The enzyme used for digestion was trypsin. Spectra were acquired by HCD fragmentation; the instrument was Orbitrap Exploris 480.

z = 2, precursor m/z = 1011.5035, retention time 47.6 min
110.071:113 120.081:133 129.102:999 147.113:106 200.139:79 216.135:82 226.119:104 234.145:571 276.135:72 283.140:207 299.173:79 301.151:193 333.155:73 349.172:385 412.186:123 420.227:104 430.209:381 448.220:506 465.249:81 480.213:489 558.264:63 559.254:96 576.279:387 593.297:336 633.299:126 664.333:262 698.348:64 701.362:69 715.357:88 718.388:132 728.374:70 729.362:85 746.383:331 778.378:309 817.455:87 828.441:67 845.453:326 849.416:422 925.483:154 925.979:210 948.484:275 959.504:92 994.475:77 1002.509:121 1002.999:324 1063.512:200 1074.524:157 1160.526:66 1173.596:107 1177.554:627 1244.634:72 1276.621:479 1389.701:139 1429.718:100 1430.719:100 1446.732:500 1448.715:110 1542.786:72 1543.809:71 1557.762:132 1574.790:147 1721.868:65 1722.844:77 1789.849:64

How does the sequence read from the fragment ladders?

The neutral mass calculated from the precursor m/z 1011.5035 and charge 2+ is 2020.992 Da.

y ions, from the C-terminus, starting at water plus a proton (19.018):
y1 147.113: +128.095 = K
y2 234.145: +87.032 = S
y3 349.172: +115.027 = D
y4 480.213: +131.041 = M
y5 593.297: +113.084 = L/I
y6 664.333: +71.036 = A
y7 778.378: +114.045 = N
y8 849.416: +71.038 = A
y9 948.484: +99.068 = V
y10 1063.512: +115.028 = D
y11 1177.554: +114.042 = N
y12 1276.621: +99.067 = V
y13 1389.701: +113.080 = L/I
y14 1446.732: +57.031 = G
y15 1574.790: +128.058 = Q
y16 1721.868: +147.078 = F
Remainder from the last y ion to MH+: 300.13 = a gap, perhaps H + Y, or N + W

Starting from a proton (1.007), the b series reads from the N-terminus:
b(n) 301.151: +300.144 = a gap that this step does not resolve
b(n) 448.220: +147.069 = F
b(n) 576.279: +128.059 = Q
b(n) 633.299: +57.020 = G
b(n) 746.383: +113.084 = L/I
b(n) 845.453: +99.070 = V
b(n) 959.504: +114.051 = N
b(n) 1074.524: +115.020 = D
b(n) 1173.596: +99.072 = V
b(n) 1244.634: +71.038 = A
b(n) 1429.718: +185.084 = a gap, perhaps A + N, or G + Q
b(n) 1542.786: +113.068 = L/I

Result: [gap 300.144]FQGLVNDVANALMDSK, incomplete where a mass is shown. Each L may be isoleucine.

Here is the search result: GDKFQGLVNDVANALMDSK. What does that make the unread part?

- GDK: calculated 300.143, observed 300.144
Whole peptide: calculated 2020.989 Da, measured 2020.992.

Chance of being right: 0.99
Peaks accounted for: 120.08 immonium F, 129.10 y1-18, 147.11 y1, 216.14 y2-18, 234.15 y2, 276.14 FQ internal, 283.14 b3-18, 299.17 QGL internal, 301.15 b3, 333.16 FQG internal, 349.17 y3, 420.23 a4, 430.21 b4-18, 448.22 b4, 480.21 y4, 558.26 b5-18, 559.25 b5-17, 576.28 b5, 593.30 y5, 633.30 b6, 664.33 y6, 715.36 b14(2+), 718.39 a7, 728.37 b7-18, 729.36 b7-17, 746.38 b7, 778.38 y7, 817.46 a8, 845.45 b8, 849.42 y8, 925.48 y17(2+), 925.98 y17(2+) 13C, 948.48 y9, 959.50 b9, 1003.00 p-17(2+), 1063.51 y10, 1074.52 b10, 1160.53 y11-17, 1173.60 b11, 1177.55 y11, 1244.63 b12, 1276.62 y12, 1389.70 y13, 1429.72 b14, 1430.72 b14 13C, 1446.73 y14, 1542.79 b15, 1557.76 y15-17, 1574.79 y15, 1721.87 y16